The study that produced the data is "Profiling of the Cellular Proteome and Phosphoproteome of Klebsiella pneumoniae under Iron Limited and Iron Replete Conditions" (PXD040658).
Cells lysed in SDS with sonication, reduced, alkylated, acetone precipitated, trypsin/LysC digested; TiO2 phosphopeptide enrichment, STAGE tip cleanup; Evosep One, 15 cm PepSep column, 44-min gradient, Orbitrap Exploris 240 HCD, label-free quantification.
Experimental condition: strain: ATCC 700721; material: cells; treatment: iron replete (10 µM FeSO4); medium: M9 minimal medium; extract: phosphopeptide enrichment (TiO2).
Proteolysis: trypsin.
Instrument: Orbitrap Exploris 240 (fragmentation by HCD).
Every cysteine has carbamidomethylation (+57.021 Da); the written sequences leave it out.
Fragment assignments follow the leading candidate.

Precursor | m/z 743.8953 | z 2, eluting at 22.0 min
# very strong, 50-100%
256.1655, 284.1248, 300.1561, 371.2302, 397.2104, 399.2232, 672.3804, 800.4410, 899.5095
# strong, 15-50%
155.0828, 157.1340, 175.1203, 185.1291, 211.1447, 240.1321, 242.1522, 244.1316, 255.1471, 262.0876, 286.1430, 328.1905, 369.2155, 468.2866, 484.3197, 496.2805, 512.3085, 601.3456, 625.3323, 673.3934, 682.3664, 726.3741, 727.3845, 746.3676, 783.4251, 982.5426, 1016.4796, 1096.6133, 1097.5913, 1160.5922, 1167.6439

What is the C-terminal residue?
R = arginine.

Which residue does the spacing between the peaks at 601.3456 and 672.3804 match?
They sit 71.0348 apart, and that matches alanine (A) (residue mass 71.0371).

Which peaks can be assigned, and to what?
m/z 175.12: y1
m/z 601.35: y5
m/z 672.38: y6
m/z 800.44: y7
m/z 899.51: y8
m/z 1160.59: y10
m/z 256.17: b3
m/z 783.43: y7-NH3
m/z 982.54: y9-CH4SO

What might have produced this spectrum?
AALANM[Oxidation]VQAAQNLR
P(correct): 99%